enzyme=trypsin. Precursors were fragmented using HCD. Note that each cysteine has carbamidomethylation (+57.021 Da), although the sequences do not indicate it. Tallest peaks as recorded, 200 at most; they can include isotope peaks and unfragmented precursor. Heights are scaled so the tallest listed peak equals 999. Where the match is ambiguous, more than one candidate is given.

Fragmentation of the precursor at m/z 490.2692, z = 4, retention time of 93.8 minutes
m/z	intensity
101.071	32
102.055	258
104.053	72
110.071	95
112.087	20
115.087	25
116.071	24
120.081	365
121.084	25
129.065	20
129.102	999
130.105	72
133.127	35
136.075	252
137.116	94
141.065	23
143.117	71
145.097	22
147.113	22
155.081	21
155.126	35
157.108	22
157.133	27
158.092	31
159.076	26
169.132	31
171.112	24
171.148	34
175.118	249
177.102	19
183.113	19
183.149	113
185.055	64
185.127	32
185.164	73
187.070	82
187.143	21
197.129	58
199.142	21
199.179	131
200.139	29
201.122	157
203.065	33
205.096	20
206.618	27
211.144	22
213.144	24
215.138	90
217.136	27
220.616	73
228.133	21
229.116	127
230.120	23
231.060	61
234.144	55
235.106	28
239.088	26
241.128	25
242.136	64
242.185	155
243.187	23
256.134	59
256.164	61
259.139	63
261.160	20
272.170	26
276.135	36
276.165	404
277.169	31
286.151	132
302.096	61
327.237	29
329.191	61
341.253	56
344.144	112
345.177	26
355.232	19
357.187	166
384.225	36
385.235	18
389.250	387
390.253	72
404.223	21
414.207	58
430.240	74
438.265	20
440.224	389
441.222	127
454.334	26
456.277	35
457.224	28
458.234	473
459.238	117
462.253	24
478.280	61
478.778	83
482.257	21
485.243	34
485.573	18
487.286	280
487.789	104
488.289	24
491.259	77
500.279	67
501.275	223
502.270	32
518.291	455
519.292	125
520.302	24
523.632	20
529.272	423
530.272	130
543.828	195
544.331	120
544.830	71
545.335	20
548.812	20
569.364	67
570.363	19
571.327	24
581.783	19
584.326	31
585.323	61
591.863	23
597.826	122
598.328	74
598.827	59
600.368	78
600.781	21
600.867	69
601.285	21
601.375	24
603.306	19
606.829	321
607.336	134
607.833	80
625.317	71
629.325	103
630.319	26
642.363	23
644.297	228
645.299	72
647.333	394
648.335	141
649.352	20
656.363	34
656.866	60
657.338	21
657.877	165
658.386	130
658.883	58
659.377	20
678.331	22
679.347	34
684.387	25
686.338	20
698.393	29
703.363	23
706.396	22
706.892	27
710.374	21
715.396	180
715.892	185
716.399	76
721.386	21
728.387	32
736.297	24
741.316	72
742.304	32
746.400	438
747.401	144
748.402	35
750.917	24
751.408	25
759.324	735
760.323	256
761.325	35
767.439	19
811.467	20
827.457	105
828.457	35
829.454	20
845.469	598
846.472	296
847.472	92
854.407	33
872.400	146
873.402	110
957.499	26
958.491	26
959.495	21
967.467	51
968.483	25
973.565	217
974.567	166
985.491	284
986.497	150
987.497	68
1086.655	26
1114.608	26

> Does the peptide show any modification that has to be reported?
No, there is none to report.

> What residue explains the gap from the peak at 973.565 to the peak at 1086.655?
The difference is 113.090, which corresponds to leucine or isoleucine (L/I), residue mass 113.084.

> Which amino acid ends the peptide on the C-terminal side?
Arginine [R].

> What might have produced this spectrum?
1. REATADDLIKVVEELTR: almost certain

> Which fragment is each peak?
b7 759.324, y7 845.469, b4 458.234, y4 518.291, y6 746.400, b5 529.272, y2 276.165, y5 647.333, b4-H2O 440.224, y3 389.250, b11 2+ 606.829, y7 isotope 846.472, b9 985.491, y8 2+ 487.286, immonium E 102.055, b7 isotope 760.323, y1 175.118, b6 644.297, a5 501.275, y8 973.565, y9 2+ 543.828, y12 2+ isotope 715.892, y12 2+ 715.396, y8 isotope 974.567, b3 357.187, y11 2+ 657.877, internal DL-CO 201.122, internal IK 242.185, b9 isotope 986.497, b8 872.400, y6 isotope 747.401, y5 isotope 648.335, b11 2+ isotope 607.336, b2 286.151, b5 isotope 530.272, internal DL 229.116, y4 isotope 519.292, b11-H2O 2+ 597.826, y9 2+ isotope 544.331, b4 isotope 459.238, internal DDL 344.144, b8 isotope 873.402, y7-H2O 827.457, y8 2+ isotope 487.789, y5-H2O 629.325, y7 2nd isotope 847.472, internal LT 215.138, internal AD 187.070, b11 2+ 2nd isotope 607.833, y10 2+ 600.368, y12 2+ 2nd isotope 716.399, b11-H2O 2+ isotope 598.328, a4 430.240, b4-H2O 2+ 220.616, y3 isotope 390.253, b6 isotope 645.299, b7-H2O 741.316, y9 2+ 2nd isotope 544.830, y10 2+ isotope 600.867, b9 2nd isotope 987.497, y4-H2O 500.279, y2-NH3 259.139, internal DD 231.060, a3 329.191, y8-H2O 2+ 478.280, internal ADD 302.096, b11-H2O 2+ 2nd isotope 598.827, b5-H2O 2+ 256.134, internal LT-H2O 197.129, internal IKV 341.253, y6 2nd isotope 748.402, y7-H2O isotope 828.457, b7 2nd isotope 761.325, internal KVVE 456.277, b12 2+ 656.363, internal VV-CO 171.148, internal DD-CO 203.065, y6-H2O 728.387, b7-NH3 742.304, y2 isotope 277.169, y1-NH3 158.092, internal KVV 327.237, internal DDLI 457.224, y12-H2O 2+ isotope 706.892, internal LIKV 454.334, y9 1086.655, a9 957.499, internal AD-CO 159.076, y8 2+ 2nd isotope 488.289, y13 2+ 750.917, internal DL isotope 230.120, internal IK isotope 243.187, y12-H2O 2+ 706.396, y1-H2O 157.108, internal VV 199.142, internal LT-CO 187.143, y7-H2O 2nd isotope 829.454, immonium R-NH3 112.087, y9 2+ 3rd isotope 545.335

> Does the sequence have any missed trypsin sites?
The chain stayed uncut after R1 and K10, which makes 2.